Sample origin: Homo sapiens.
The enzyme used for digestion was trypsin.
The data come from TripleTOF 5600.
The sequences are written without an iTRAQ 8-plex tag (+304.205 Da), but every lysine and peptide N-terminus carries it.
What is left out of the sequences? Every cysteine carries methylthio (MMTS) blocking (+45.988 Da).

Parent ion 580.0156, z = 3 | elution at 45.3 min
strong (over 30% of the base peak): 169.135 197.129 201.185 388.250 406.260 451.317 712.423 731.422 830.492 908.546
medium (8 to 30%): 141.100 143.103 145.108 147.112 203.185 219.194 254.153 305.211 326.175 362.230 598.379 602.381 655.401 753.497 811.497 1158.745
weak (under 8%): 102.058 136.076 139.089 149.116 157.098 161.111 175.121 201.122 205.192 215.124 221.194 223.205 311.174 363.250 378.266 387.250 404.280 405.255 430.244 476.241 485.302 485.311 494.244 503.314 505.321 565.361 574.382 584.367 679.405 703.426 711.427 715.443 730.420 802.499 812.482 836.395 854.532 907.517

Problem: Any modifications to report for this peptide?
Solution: No reportable modification.

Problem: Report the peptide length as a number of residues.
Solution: Number of residues: 11.

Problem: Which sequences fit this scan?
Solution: TPVEVPVGGFK, 0.99

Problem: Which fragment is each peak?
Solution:
  157.098 VG internal
  169.135 PV-CO internal
  197.129 PV internal
  305.211 intact tag
  378.266 a1
  406.260 b1
  451.317 y1
  485.302 b2-H2O
  503.314 b2
  574.382 a3
  584.367 b3-H2O
  598.379 y2
  602.381 b3
  655.401 y3
  703.426 a4
  712.423 y4
  731.422 b4
  802.499 a5
  811.497 y5
  812.482 b5-H2O
  830.492 b5
  908.546 y6

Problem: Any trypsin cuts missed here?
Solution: Count: 0.

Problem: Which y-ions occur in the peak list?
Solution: y1, y2, y3, y4, y5 and y6.

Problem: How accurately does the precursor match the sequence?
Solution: Using the theoretical m/z of 580.0168, one obtains an error of -2.1 ppm.